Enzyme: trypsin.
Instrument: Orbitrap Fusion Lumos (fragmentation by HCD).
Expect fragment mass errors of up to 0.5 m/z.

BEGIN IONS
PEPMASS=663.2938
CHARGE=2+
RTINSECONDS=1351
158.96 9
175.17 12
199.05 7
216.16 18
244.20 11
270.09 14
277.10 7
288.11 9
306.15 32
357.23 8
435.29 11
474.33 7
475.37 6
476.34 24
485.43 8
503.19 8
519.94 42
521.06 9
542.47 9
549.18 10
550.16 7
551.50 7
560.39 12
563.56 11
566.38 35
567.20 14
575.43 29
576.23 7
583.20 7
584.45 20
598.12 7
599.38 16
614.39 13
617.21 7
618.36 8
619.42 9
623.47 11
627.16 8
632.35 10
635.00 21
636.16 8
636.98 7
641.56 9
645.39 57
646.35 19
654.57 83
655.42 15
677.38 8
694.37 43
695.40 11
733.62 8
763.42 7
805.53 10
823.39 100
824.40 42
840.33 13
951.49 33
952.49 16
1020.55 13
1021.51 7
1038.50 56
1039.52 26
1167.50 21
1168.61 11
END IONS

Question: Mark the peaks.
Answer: y1 = 175.17, y2 = 306.15, y3 = 435.29, y4 = 566.38, y5 = 694.37, y6 = 823.39, y7 = 951.49, y7^2 = 476.34, y8 = 1038.50, y8^2 = 519.94, y9 = 1167.50, y9^2 = 584.45, y10^2 = 635.00, b3 = 288.11, b5 = 503.19, b6 = 632.35, y4-NH3 = 549.18, y9-H2O^2 = 575.43, b3-H2O = 270.09, b4-H2O = 357.23, b6-H2O = 614.39, b9 or y8-H2O = 1020.55, prec-H2O^2 = 654.57, y4+i = 567.20, y5+i = 695.40, y6+i = 824.40, y7+i = 952.49, y8+i = 1039.52, y9+i = 1168.61

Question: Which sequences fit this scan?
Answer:
* GTESKEQMEMR | near certain

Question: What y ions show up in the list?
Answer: y1, y2, y3, y4, y5, y6, y7, y8, y9 and y10.